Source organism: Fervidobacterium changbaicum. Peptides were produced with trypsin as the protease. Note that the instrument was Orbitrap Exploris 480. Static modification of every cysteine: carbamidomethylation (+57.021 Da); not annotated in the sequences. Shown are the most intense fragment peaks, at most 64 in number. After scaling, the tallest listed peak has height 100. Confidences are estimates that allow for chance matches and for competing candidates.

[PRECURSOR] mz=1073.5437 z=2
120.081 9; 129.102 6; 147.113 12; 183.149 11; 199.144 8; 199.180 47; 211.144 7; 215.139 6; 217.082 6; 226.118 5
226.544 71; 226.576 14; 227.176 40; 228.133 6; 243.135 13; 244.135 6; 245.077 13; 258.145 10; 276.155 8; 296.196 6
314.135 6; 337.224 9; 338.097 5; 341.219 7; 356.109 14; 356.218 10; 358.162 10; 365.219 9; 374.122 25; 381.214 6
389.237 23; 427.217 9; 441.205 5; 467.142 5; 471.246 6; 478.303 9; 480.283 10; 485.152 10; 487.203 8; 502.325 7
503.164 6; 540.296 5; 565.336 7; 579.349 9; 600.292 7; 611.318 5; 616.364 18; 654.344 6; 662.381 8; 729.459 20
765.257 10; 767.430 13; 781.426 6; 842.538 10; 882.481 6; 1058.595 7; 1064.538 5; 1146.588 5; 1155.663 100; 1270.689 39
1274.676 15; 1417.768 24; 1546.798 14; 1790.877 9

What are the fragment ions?
y1 147.11, y2 276.16, y3 389.24, y4 502.33, y5 616.36, y6 729.46, y7 842.54, y9 1058.60, y10 1155.66, y11 1270.69, y12 1417.77, y13 1546.80, y15 1790.88, b2 227.18, b3 356.22, b4 471.25, b5 600.29, y1-18 129.10, y2-18 258.15, a2 199.18, precursor-18^2 1064.54, int(LE-28) 215.14, int(SE) 217.08, int(LN) 228.13, int(LE) 243.14, int(ED) 245.08, int(PSE) 314.14, int(ILN) 341.22, int(EDE-18) 356.11, int(LED) 358.16, int(EDE) 374.12, int(PSEI) 427.22, int(LEDE) 487.20, int(EDEE) 503.16, int(PSEILN) 654.34, imm. F 120.08

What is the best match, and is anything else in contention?
LLEDEEFDPSEILNILEK
Certainty: secure
Other contenders: none